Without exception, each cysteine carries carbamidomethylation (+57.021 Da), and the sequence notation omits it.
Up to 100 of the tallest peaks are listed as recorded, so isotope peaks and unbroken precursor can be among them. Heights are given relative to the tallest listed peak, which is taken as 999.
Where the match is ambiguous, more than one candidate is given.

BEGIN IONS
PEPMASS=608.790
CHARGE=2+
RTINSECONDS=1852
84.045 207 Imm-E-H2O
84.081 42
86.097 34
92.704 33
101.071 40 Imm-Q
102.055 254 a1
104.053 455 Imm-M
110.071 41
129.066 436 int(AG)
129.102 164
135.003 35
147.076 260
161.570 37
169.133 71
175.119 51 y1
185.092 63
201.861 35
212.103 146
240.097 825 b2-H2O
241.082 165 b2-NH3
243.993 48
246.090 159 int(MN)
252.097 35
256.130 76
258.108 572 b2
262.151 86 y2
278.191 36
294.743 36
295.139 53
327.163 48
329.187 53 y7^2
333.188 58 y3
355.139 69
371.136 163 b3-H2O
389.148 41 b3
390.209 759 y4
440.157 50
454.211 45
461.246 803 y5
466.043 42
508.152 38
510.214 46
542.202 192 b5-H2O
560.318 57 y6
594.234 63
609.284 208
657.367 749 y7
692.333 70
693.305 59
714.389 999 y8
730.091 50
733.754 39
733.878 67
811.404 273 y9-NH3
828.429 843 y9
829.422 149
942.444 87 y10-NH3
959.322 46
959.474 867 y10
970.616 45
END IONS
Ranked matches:
1. EQMNGPVAGASR (confidence 99%)
Protein: Elongation factor 1-delta (EEF1D, P29692)
Species: Homo sapiens
Precursor neutral mass: 1215.565 Da
Residues whose order the peaks leave open: E1-Q2

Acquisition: Derived from Homo sapiens. Sample conditions: strain: HCA2-hTert; material: primary fibroblasts; genotype: wild type; treatment: heavy SILAC labeling (13C6 Arg, 13C6 Lys); time: 4 days of labeling; medium: SILAC MEM with 15% dialyzed FBS; setting: confluent quiescent culture; fraction: 3. The peptide ions were fragmented by HCD.